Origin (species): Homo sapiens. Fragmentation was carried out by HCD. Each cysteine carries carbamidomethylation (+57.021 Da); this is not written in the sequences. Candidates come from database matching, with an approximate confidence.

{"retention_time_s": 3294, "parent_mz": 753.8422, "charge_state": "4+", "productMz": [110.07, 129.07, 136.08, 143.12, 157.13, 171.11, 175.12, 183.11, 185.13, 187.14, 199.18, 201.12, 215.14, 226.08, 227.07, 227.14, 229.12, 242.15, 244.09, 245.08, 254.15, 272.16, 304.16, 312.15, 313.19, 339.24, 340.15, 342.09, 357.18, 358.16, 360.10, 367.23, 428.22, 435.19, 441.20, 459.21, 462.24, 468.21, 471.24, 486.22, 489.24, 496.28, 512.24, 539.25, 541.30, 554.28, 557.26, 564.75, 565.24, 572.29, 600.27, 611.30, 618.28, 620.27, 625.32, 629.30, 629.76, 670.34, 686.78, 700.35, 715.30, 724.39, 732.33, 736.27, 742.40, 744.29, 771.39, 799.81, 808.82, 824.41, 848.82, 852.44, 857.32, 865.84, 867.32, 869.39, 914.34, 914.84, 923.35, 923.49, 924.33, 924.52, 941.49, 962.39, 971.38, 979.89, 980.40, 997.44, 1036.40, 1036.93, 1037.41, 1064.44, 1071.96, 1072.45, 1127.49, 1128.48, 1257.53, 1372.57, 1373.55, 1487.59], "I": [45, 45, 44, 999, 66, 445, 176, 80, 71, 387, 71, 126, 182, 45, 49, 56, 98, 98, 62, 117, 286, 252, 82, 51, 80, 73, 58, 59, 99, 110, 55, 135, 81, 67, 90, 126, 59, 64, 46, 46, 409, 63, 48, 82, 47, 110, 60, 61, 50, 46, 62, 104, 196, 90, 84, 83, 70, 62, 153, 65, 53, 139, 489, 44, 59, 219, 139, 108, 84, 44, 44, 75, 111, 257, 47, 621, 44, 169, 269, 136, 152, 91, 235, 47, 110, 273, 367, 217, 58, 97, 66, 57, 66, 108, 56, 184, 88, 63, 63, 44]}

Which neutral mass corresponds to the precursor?
Taking the proton mass 1.00728 off the m/z and then multiplying by 4 gives 3011.340 Da.

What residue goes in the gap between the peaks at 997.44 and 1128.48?
Gap: 131.04 | Match: methionine (M) | Residue mass: 131.04

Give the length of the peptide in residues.
26 residues long.

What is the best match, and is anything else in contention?
AVTIEDLQALLDNEDDEMQHNEGQER (confidence 99%)

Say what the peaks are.
- y1, 175.12
- y2, 304.16
- y4, 489.24
- y5, 618.28
- y6, 732.33
- y7, 869.39
- y7++, 435.19
- y8, 997.44
- y9, 1128.48
- y9++, 564.75
- y10, 1257.53
- y11++, 686.78
- y12, 1487.59
- y12++, 744.29
- y13++, 808.82
- y14++, 865.84
- y15++, 923.35
- y16++, 979.89
- y18++, 1071.96
- b2, 171.11
- b3, 272.16
- b7, 742.40
- b9, 941.49
- y5-H2O, 600.27
- y6-NH3, 715.30
- y10-H2O++, 620.27
- y13-H2O++, 799.81
- y14-NH3++, 857.32
- y15-H2O++, 914.34
- y15-NH3++, 914.84
- y16-NH3++, 971.38
- b3-H2O, 254.15
- b4-H2O, 367.23
- b5-H2O, 496.28
- b6-H2O, 611.30
- b7-H2O, 724.39
- b8-H2O, 852.44
- b9-H2O, 923.49
- a2, 143.12
- int(AL-CO), 157.13
- int(VT-H2O), 183.11
- int(AL), 185.13
- int(TI-CO), 187.14
- int(VT), 201.12
- int(TI), 215.14
- int(NE-H2O), 226.08
- int(ED-H2O), 227.07
- int(DL), 229.12
- int(LQ), 242.15
- int(NE), 244.09
- int(ED), 245.08
- int(LQA), 313.19
- int(IED-H2O), 340.15
- int(EDD-H2O), 342.09
- int(DLQ), 357.18
- int(IED), 358.16
- int(EDD), 360.10
- int(DLQA), 428.22
- int(TIED), 459.21
- int(IEDL), 471.24
- int(EDLQ), 486.22
- Imm-H, 110.07
- y16++ isotope, 980.40
- y18++ isotope, 1072.45

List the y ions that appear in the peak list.
y1, y2, y4, y5, y6, y7, y8, y9, y10, y11, y12, y13, y14, y15, y16 and y18.

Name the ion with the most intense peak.
m/z 143.12 corresponds to a2, i.e. the first 2 residues (AV), charge 1+, minus CO.

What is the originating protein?
Carboxypeptidase A4 (CPA4, Q9UI42), residues 88 to 113.